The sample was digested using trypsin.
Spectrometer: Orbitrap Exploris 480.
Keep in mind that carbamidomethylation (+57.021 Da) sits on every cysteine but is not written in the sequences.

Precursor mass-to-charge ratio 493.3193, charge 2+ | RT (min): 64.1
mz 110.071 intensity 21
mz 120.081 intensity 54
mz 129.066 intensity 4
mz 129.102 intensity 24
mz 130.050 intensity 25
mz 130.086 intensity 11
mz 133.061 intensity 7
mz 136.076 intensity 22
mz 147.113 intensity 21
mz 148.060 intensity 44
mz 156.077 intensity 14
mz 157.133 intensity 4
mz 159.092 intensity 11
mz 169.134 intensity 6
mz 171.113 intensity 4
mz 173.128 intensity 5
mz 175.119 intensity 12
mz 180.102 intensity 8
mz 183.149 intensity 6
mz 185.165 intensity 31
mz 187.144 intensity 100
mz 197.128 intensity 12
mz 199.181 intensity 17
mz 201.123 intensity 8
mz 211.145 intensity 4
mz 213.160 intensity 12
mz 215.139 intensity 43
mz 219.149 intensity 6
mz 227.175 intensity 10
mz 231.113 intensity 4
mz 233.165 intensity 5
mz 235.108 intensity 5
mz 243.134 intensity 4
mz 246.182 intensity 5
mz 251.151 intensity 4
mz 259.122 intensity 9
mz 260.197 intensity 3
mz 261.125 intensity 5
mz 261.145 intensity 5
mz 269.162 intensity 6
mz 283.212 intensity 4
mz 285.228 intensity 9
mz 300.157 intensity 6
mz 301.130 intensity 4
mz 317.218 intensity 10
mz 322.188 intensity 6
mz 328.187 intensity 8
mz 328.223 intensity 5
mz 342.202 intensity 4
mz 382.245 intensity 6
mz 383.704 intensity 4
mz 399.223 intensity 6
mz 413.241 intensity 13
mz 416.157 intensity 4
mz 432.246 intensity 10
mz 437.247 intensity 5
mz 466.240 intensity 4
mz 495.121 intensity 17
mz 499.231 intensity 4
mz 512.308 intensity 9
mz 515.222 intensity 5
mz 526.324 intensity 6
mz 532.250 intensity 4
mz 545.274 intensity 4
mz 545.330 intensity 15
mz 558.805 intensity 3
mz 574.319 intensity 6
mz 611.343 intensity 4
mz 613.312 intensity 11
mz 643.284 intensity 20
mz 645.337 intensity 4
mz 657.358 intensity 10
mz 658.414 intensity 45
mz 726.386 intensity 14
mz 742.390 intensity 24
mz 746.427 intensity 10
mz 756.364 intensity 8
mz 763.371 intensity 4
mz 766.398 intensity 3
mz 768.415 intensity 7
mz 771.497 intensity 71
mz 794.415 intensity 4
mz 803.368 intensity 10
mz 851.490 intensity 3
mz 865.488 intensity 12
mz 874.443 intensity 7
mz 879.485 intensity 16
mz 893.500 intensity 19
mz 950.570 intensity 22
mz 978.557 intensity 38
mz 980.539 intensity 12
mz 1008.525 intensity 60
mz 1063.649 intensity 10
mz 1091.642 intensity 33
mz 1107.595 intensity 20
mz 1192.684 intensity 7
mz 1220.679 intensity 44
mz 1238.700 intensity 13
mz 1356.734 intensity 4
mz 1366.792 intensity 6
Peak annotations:
147.113 → y1
246.182 → y2
317.218 → y3
432.246 → y4
545.330 → y5
658.414 → y6
771.497 → y7
215.139 → b2
328.223 → b3
129.102 → y1-18
130.086 → y1-17
197.128 → b2-18
187.144 → a2
300.157 → int IDA
342.202 → int LID
399.223 → int IDAV
413.241 → int LIDA
Proposed peptides:
  TLILIDAVK: high
Modifications: none
Monoisotopic mass: 984.6219 Da
Share of listed intensity explained: 30%
Cleavages seen: 7 of 8
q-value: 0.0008
Measured neutral mass: 984.624 Da
Order not fixed by the main ion series: T1-L2